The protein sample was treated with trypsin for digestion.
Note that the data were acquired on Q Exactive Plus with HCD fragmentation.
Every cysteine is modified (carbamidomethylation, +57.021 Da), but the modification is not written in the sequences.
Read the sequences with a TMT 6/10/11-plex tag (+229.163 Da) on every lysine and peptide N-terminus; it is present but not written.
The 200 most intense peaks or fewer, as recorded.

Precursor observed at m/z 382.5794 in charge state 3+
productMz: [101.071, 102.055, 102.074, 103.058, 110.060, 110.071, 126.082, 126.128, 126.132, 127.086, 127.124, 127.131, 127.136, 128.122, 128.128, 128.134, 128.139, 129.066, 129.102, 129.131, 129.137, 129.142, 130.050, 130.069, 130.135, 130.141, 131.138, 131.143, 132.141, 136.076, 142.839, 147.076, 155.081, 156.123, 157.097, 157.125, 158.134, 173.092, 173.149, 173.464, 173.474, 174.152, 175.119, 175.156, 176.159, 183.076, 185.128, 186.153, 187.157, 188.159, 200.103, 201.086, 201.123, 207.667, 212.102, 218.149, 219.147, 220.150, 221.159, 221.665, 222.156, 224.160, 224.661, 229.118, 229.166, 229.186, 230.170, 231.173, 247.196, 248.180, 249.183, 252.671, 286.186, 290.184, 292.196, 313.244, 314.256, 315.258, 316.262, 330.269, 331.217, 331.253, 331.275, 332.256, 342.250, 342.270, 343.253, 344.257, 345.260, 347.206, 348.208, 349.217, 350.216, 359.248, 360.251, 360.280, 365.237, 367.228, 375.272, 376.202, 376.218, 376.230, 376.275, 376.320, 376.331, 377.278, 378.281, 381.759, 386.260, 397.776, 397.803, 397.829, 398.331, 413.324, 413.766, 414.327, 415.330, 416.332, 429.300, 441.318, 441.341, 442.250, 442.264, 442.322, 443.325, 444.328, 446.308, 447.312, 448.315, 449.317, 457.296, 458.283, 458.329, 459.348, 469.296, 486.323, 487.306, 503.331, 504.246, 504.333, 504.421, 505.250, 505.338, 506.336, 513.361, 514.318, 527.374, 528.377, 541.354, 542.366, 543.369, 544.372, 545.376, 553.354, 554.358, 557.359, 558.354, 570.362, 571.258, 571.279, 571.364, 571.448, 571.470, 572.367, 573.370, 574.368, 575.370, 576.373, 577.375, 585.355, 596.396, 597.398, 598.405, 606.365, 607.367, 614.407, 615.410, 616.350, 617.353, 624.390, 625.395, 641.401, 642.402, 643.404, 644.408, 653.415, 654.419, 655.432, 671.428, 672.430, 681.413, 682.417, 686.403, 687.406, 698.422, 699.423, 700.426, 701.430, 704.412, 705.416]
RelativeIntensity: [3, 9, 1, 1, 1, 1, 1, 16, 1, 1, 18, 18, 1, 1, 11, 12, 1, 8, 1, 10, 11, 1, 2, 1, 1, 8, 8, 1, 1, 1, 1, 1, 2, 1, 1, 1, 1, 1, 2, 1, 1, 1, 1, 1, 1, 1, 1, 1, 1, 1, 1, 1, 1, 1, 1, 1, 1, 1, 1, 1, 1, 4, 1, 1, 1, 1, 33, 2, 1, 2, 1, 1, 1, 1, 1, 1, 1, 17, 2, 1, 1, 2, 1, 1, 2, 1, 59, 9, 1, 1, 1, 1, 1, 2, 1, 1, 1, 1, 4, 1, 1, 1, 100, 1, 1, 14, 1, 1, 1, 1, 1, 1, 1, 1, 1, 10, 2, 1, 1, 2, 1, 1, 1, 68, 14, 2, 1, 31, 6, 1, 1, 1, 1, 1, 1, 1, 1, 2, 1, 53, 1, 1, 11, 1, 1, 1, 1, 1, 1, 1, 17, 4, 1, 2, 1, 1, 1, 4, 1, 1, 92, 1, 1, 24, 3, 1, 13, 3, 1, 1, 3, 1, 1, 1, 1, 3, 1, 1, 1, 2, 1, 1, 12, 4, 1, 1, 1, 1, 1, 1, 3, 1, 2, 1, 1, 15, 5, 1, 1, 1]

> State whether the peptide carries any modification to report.
None to report.

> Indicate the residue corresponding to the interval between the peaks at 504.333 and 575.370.
Spacing 71.037 -> alanine (A), residue mass 71.037.

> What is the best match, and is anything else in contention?
LVEAGAK, confident

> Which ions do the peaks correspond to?
- 376.275: y1
- 571.364: b3
- 442.322: b2
- 343.253: b1
- 504.333: y3
- 230.170: whole tag
- 447.312: y2
- 572.367: b3 iso1
- 127.131: tag reporter
- 127.124: tag reporter
- 315.258: a1
- 543.369: a3
- 126.128: tag reporter
- 699.423: b5
- 377.278: y1 iso1
- 443.325: b2 iso1
- 575.370: y4
- 642.402: b4
- 128.134: tag reporter
- 128.128: tag reporter
- 129.137: tag reporter
- 505.338: y3 iso1
- 414.327: a2
- 129.131: tag reporter
- 102.055: imm E
- 344.257: b1 iso1
- 130.141: tag reporter
- 129.066: internal AG
- 131.138: tag reporter
- 448.315: y2 iso1
- 700.426: b5 iso1
- 224.160: y2^2+
- 544.372: a3 iso1
- 643.404: b4 iso1
- 573.370: p^2+
- 101.071: internal AG-CO
- 576.373: y4 iso1
- 614.407: a4
- 681.413: b5-H2O
- 231.173: whole tag iso1
- 316.262: a1 iso1
- 686.403: y5-H2O
- 359.248: y1-NH3
- 624.390: b4-H2O
- 415.330: a2 iso1
- 553.354: b3-H2O
- 444.328: b2 iso2
- 183.076: internal EA-H2O
- 378.281: y1 iso2
- 671.428: a5
- 682.417: b5-H2O iso1
- 173.092: internal EA-CO
- 701.430: b5 iso2
- 506.336: y3 iso2
- 486.323: y3-H2O
- 130.135: tag reporter
- 615.410: a4 iso1
- 687.406: y5-H2O iso1
- 625.395: b4-H2O iso1
- 345.260: b1 iso2
- 644.408: b4 iso2
- 449.317: y2 iso2
- 545.376: a3 iso2
- 103.058: imm E iso1
- 704.412: y5
- 131.143: tag reporter
- 229.118: internal VE
- 554.358: b3-H2O iso1
- 360.251: y1-NH3 iso1
- 224.661: y2^2+ iso1
- 200.103: internal AGA
- 127.136: tag reporter
- 201.123: internal VE-CO
- 201.086: internal EA
- 577.375: y4 iso2
- 672.430: a5 iso1
- 429.300: y2-H2O
- 128.139: tag reporter
- 487.306: y3-NH3
- 252.671: y3^2+
- 132.141: tag reporter iso1
- 102.074: internal AG-CO iso1
- 557.359: y4-H2O
- 129.142: tag reporter
- 705.416: y5 iso1
- 128.122: tag reporter
- 416.332: a2 iso2
- 126.132: tag reporter

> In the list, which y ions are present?
y1, y2, y3, y4 and y5.